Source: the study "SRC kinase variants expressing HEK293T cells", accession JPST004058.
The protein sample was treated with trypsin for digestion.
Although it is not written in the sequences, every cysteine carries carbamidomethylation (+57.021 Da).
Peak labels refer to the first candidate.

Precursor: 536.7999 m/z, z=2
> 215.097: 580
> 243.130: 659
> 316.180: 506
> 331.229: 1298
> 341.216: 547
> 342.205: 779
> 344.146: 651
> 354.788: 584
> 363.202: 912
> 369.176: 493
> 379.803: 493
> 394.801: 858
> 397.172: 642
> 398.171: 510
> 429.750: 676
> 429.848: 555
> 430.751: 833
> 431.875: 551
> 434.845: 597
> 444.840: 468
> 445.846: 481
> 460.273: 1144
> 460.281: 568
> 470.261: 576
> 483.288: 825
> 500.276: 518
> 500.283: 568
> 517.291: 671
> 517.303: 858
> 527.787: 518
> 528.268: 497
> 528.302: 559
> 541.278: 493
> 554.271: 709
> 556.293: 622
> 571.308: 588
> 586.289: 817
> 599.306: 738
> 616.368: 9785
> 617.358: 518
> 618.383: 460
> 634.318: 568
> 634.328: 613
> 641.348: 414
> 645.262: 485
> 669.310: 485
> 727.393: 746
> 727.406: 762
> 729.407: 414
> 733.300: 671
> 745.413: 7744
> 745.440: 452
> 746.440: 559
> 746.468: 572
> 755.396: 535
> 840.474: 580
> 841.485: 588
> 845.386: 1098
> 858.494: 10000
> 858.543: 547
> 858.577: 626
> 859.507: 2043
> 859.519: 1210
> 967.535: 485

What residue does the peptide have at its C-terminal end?
Lysine, symbol K.

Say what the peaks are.
331.229 y3 +LAK
460.273 y4 +E
517.303 y5 +G
616.368 y6 +V
745.413 y7 +E
858.494 y8 +L
429.750 y8++
556.293 b5
500.276 y5-NH3
727.393 y7-H2O
840.474 y8-H2O
528.302 a5
527.787 parent-H2O++
342.205 int(VLE)
841.485 y8-H2O iso1

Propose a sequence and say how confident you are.
DVLEVGELAK (confidence 99%)

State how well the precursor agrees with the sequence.
+3.8 ppm, based on a calculated m/z of 536.7979.

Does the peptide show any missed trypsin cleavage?
No site was missed.

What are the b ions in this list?
b5.

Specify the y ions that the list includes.
y3, y4, y5, y6, y7 and y8.